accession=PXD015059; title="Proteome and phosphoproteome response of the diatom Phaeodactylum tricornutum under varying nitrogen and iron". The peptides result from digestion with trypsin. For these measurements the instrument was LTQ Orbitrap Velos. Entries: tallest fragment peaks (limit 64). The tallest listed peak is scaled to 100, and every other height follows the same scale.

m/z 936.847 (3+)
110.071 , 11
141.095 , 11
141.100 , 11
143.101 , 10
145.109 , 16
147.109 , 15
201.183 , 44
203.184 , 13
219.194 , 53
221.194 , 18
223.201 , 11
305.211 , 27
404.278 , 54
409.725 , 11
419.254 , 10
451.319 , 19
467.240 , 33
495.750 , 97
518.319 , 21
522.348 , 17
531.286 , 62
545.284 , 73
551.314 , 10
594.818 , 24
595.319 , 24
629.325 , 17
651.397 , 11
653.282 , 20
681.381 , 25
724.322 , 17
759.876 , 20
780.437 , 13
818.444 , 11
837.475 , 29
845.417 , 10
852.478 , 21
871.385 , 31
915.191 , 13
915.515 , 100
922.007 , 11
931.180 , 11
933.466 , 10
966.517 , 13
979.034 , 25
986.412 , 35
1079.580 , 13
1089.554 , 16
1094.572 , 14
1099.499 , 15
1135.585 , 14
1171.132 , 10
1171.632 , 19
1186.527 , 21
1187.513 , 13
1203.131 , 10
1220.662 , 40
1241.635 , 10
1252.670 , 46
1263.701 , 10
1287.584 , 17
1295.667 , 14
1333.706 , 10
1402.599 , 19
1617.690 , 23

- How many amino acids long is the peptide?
  Length: 17 residues.

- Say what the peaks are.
  y1 451.319, y2 522.348, y3 651.397, y4 780.437, y5 966.517, y7 1094.572, y8 1241.635, y9²⁺ 837.475, y12²⁺ 979.034, y16²⁺ 1203.131, b1 404.278, b2 551.314, b5 852.478, b8 1135.585, b12²⁺ 922.007, b14²⁺ 1079.580, y16-CH4SO²⁺ 1171.132, precursor-CH4SO³⁺ 915.515, precursor-NH3³⁺ 931.180, intact tag 305.211, y16-CH4SO²⁺ isotope 1171.632

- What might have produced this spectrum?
  - (itraq8)-VM(ox)TSLPADK(itraq8)FGAWEEAK(itraq8): 0.99

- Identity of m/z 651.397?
  The ion y3 gives the peak at m/z 651.397; it corresponds to the last 3 residues (EAK), charge 1+.

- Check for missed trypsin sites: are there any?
  Count: 1. Location: after K9.

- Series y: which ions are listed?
  y1, y2, y3, y4, y5, y7, y8, y9, y12 and y16.

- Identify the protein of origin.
  Uncharacterized protein (PHATRDRAFT_44724, B7FVE9), residues 95 to 111.